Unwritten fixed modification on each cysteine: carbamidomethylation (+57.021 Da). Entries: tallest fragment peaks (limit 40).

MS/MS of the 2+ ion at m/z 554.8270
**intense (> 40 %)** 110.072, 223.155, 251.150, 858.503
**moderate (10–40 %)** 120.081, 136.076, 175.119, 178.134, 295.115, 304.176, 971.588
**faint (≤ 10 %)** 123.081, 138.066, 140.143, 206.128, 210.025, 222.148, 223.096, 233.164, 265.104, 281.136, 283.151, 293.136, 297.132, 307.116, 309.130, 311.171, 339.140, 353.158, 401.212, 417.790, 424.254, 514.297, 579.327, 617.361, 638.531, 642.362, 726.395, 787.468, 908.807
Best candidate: HLAGISLLER
Assignment confidence: very high, 99%
Also possible: none
Calculated monoisotopic mass: 1107.6400 Da; Error: -0.5 ppm; Matched intensity: 71%; Cleavages seen: 6 of 9; Measured neutral mass: 1107.639 Da; Residues whose order the peaks leave open: G4-I5, L7-E9
Peak assignments: 175.12 [y1], 617.36 [y5], 787.47 [y7], 858.50 [y8], 971.59 [y9], 251.15 [b2], 579.33 [b6], 304.18 [b3-18], 223.16 [a2], 110.07 [imm H]

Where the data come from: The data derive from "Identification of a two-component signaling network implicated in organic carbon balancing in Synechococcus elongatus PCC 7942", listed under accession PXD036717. Sampled organism(s): Synechococcus elongatus PCC 7942 = FACHB-805. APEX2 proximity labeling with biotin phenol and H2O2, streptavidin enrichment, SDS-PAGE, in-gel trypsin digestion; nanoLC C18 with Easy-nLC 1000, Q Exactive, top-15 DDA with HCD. Recorded for this sample: strain: PCC 7942; material: cells; genotype: sucrose export strain (CscB-SPS); extract: streptavidin-enriched biotinylated proteins; comparison: ManS-APEX2 bait versus parent strain without fusion. Enzymatic digestion was performed using trypsin. Spectrometer: Q Exactive. Charge deconvolution was applied to those fragments whose charge was readable.